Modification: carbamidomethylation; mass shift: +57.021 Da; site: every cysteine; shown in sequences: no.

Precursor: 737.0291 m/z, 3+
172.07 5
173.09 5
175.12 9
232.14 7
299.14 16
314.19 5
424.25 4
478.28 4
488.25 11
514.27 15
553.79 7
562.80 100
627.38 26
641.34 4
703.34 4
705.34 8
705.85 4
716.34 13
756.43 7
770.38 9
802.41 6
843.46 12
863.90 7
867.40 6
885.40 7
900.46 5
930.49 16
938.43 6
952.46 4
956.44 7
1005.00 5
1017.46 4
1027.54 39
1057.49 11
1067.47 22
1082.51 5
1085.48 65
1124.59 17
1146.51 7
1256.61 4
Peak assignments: {"y1": 175.12, "y5": 627.38, "y5^2+": 314.19, "y6": 756.43, "y7": 843.46, "y8": 930.49, "y9": 1027.54, "y9^2+": 514.27, "y10": 1124.59, "y10^2+": 562.80, "y18^2+": 1005.00, "b7": 770.38, "b8": 885.40, "b9": 956.44, "b10": 1085.48, "y10-H2O^2+": 553.79, "b9-H2O": 938.43, "b10-H2O": 1067.47, "a2": 173.09, "a10": 1057.49}
Putative IDs: {"EADGQLRDAEPPSSEPEIIR": 0.99}
Mods: none
Formula: C92H149N27O36
Precursor error: -0.2 ppm
Share of listed intensity explained: 75%
Bond coverage: 11 of 19
Source protein: Microtubule-actin cross-linking factor 1 (A0A7M7Q4I4)
Species: Nasonia vitripennis
Neutral mass: 2208.065 Da
Residues whose order the peaks leave open: E1-A2, D3-R7, P16-I19

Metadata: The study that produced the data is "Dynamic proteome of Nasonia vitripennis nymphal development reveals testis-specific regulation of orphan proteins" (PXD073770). Origin (species): Nasonia vitripennis. enzyme=trypsin. The experiment used Q Exactive HF as its mass spectrometer.